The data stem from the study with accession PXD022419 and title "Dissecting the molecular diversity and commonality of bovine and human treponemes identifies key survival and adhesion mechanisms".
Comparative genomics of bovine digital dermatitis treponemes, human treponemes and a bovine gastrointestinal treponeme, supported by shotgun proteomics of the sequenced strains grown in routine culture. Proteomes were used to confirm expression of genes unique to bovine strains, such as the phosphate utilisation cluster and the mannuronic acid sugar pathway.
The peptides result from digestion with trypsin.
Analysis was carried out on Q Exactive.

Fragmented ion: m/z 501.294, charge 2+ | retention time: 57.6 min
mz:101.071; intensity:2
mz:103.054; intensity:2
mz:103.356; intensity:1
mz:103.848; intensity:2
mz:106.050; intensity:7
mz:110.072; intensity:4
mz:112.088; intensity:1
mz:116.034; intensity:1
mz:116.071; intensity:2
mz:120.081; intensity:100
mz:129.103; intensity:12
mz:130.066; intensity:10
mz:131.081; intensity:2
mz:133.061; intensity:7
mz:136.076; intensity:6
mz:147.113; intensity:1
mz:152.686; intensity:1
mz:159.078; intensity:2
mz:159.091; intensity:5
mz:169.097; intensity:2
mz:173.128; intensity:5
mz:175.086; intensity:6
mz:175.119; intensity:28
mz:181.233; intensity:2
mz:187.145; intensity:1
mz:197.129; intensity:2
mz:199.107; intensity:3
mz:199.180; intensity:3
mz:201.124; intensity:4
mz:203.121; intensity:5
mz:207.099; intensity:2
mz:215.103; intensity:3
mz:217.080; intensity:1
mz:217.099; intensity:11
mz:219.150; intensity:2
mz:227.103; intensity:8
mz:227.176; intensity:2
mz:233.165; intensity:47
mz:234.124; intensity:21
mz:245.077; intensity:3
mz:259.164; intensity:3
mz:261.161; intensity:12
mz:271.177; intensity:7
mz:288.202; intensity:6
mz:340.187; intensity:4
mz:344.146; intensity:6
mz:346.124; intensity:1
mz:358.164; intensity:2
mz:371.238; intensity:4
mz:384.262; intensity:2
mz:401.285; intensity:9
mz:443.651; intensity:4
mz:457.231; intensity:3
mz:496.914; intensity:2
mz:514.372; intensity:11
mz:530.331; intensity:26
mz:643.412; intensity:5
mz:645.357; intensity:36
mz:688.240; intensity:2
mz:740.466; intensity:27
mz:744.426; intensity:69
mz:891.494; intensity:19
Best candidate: NFPELLIR
Estimated probability: 0.85
Next best: NFPELLLR [0.10]
The sequence fits with Ile and with Leu.
PTMs: none
Elemental formula: C47H76N12O12
Monoisotopic mass: 1000.5706 Da
Share of listed intensity explained: 37%
Bonds covered: 6 of 7
Precursor neutral mass: 1000.573 Da
Ion assignments for the first candidate:
175.119	y1 +R
288.202	y2 +I
401.285	y3 +L
514.372	y4 +L
643.412	y5 +E
740.466	y6 +P
271.177	y2-NH3
384.262	y3-NH3
234.124	a2
340.187	int PEL
112.088	R-NH3 immonium
120.081	F immonium